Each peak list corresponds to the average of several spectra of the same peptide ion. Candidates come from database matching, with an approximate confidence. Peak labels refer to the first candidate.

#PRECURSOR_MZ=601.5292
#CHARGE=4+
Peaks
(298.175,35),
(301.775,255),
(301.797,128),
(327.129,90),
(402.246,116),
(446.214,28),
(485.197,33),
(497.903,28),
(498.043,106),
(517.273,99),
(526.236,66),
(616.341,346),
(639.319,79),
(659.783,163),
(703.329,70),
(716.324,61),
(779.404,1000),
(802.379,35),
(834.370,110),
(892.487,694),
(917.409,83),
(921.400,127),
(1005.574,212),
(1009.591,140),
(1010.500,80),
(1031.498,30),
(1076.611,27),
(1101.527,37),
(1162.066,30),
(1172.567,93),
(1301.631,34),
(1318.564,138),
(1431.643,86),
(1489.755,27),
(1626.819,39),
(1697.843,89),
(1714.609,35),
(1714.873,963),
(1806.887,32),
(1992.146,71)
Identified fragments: 327.129 PDN internal, 402.246 y3+, 446.214 b4+, 517.273 y4+, 616.341 y5+, 703.329 b6+, 779.404 y6+, 834.370 b7+, 892.487 y7+, 1005.574 y8+, 1076.611 y9+
Sequence: PNPHAWMS[Phospho]PDNALIYVDNIR, 80%; PNPHAWMSPDNALIY[Phospho]VDNIR, 15%
The site of the modification is ambiguous.

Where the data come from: This sample is of Escherichia coli origin. The technique used to fragment the peptides was HCD.